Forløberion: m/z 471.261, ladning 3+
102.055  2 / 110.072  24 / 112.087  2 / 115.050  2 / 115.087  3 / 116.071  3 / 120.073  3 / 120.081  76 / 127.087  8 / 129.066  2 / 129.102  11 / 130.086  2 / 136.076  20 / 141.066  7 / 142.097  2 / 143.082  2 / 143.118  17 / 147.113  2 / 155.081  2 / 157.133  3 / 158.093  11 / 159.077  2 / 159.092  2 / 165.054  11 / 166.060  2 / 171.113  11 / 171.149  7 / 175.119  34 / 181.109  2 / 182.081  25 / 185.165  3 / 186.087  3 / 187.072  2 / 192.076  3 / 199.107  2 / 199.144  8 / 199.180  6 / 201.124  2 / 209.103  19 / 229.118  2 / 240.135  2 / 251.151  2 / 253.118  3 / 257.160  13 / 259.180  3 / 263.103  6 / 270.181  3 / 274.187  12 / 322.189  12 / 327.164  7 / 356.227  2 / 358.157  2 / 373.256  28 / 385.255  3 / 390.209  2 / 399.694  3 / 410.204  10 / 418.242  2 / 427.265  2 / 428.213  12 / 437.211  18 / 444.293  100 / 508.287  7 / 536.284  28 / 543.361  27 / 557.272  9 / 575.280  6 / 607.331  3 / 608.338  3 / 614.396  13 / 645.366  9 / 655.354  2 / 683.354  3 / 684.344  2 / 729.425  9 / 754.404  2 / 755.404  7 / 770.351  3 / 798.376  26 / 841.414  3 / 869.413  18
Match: AHLDVFDAVAVVR [0.99]
Chemical formula: C64H102N18O18
Calculated monoisotopic mass: 1410.7619 Da
Matched intensity: 72%
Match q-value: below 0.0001
From protein: Non-ribosomal peptide synthetase/polyketide synthase (MXAN_3779, Q1D5W2)
Taxon: Myxococcus xanthus
Measured neutral mass: 1410.761 Da
Fragment ions:
110.072 → immonium H
112.087 → immonium R-17
120.081 → immonium F
143.118 → int AV-28
158.093 → y1-17
159.077 → int DA-28
171.113 → int AV
171.149 → int VV-28
175.119 → y1
181.109 → a2
187.072 → int DA
199.144 → int VV
201.124 → int LD-28
209.103 → b2
229.118 → int LD
251.151 → int HL
257.160 → y2-17
263.103 → int FD
270.181 → int VAV
274.187 → y2
322.189 → b3
356.227 → y3-17
373.256 → y3
399.694 → b7^2+
427.265 → y4-17
437.211 → b4
444.293 → y4
508.287 → a5
536.284 → b5
543.361 → y5
614.396 → y6
655.354 → a6
683.354 → b6
729.425 → y7
798.376 → b7
841.414 → a8
869.413 → b8

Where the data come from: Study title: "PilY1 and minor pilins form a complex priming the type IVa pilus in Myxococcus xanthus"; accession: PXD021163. The biological material was derived from Myxococcus xanthus DK 1622. Digestion enzyme: trypsin. Measurements were performed with Q Exactive as the instrument.